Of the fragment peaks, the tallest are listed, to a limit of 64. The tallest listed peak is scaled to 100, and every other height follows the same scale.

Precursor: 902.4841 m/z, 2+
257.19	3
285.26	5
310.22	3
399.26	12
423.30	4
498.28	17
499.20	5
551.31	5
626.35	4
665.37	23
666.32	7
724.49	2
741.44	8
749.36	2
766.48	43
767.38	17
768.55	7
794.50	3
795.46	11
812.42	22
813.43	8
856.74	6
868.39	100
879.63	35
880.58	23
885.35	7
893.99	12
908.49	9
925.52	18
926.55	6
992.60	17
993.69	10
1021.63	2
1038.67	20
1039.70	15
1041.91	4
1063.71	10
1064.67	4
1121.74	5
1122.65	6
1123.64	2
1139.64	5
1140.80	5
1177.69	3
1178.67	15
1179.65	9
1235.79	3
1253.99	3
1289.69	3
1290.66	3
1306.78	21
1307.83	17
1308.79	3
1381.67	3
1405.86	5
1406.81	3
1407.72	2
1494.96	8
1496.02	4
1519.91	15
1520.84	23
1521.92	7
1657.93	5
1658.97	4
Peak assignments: y6 766.48, y7 879.63, y5 665.37, y7 iso1 880.58, b7 812.42, y11 1306.78, b9 1038.67, b8 925.52, b4 498.28, y11 iso1 1307.83, y6 iso1 767.38, y8 992.60, b9 iso1 1039.70, y10 1178.67, y13 1519.91, b3 399.26, b7-17 795.46, y9 1063.71, y8 iso1 993.69, y10 iso1 1179.65, b8-17 908.49, b6 741.44, b13 1494.96, b7 iso1 813.43, y5 iso1 666.32, b8 iso1 926.55, b10-17 1122.65, b2 285.26, b10 1139.64, b4 iso1 499.20, b10-18 1121.74, y12 1405.86, y4 551.31, b10 iso1 1140.80, b14 1657.93, b5 626.35, y3 423.30, b13 iso1 1496.02, b14 iso1 1658.97, y9 iso1 1064.67, b7-18 794.50, y12 iso1 1406.81, b12 1381.67, y11-17 1289.69, y2 310.22, a2 257.19, b11-18 1235.79, b9-17 1021.63, y6-17 749.36, b6-17 724.49, b10-17 iso1 1123.64
Top hit: [Carbamidomethyl]-NINVQDALLTNQLYK
Est. probability: 70%

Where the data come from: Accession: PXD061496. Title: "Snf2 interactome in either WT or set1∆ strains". Sample organism: Saccharomyces cerevisiae. Experimental condition: material: Snf2-GFP affinity purification; extract: GFP nanobody pull-down, in-gel trypsin digest. Digestion of the proteins employed trypsin. Analysis was carried out on Orbitrap Fusion. Fragment tolerance: 0.5 m/z.